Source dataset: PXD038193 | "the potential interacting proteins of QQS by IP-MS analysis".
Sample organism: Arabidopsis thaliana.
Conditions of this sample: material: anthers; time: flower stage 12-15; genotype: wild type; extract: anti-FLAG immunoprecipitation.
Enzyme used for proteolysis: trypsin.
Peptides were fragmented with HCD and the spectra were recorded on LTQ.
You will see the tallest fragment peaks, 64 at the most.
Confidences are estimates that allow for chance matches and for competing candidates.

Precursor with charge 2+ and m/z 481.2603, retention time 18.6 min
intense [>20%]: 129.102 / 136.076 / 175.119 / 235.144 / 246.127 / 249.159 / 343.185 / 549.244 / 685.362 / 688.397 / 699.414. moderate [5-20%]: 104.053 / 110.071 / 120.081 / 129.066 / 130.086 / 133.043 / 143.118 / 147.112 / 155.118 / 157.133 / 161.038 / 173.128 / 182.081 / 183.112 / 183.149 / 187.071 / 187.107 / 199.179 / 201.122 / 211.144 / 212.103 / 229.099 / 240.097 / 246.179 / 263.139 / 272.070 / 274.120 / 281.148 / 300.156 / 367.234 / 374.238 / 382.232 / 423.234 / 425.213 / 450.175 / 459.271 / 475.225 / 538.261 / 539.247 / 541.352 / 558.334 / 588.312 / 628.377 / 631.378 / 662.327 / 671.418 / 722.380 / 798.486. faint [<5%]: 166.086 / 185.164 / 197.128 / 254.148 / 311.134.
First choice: C(+57.02)LGGSLGAVK 75%; LC(+57.02)SVQQVK 10%
Fragment assignments for the leading candidate:
147.11: y1 +K
246.18: y2 +V
374.24: y4 +GA
631.38: y7 +GSL
688.40: y8 +G
274.12: b2 +C(+57.02)L
129.10: y1-H2O
130.09: y1-NH3
133.04: a1
246.13: a2